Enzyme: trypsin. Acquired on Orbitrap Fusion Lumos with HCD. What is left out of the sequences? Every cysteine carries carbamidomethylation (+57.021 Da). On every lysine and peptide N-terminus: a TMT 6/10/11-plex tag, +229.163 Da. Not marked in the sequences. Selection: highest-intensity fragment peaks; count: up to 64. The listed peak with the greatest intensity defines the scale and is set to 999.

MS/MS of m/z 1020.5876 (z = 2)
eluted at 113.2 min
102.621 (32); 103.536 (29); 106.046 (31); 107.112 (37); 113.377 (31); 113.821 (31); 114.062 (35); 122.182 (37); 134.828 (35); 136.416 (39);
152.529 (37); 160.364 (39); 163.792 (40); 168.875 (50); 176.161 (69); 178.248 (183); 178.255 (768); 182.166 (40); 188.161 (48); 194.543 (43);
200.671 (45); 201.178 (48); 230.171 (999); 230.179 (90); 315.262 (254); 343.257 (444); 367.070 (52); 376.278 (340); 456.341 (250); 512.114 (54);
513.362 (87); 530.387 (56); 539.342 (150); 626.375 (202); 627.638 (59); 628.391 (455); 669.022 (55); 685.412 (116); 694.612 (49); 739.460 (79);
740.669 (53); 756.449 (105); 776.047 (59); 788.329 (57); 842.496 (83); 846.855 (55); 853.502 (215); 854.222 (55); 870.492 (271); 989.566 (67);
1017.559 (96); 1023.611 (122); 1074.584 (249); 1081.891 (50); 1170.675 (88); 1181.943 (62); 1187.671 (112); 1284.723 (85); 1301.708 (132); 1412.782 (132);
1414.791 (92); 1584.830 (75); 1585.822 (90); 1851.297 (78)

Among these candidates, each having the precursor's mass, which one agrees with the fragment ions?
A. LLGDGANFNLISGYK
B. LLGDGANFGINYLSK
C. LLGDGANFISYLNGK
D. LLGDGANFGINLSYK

It is D, LLGDGANFGINLSYK. Count the b and y ions that match: 15 for A, 19 for B, 14 for C and 22 for D.

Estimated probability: 99%
Annotation: 376.278 [y1 +K] | 539.342 [y2 +Y] | 626.375 [y3 +S] | 739.460 [y4 +L] | 853.502 [y5 +N] | 1023.611 [y7 +GI] | 1170.675 [y8 +F] | 1284.723 [y9 +N] | 1412.782 [y11 +GA] | 1584.830 [y13 +GD] | 343.257 [b1 +L] | 456.341 [b2 +L] | 513.362 [b3 +G] | 628.391 [b4 +D] | 685.412 [b5 +G] | 756.449 [b6 +A] | 870.492 [b7 +N] | 1017.559 [b8 +F] | 1074.584 [b9 +G] | 1187.671 [b10 +I] | 1301.708 [b11 +N] | 1414.791 [b12 +L] | 315.262 [a1] | 842.496 [a7] | 989.566 [a8] | 230.171 [intact tag] | 1585.822 [y13 iso1]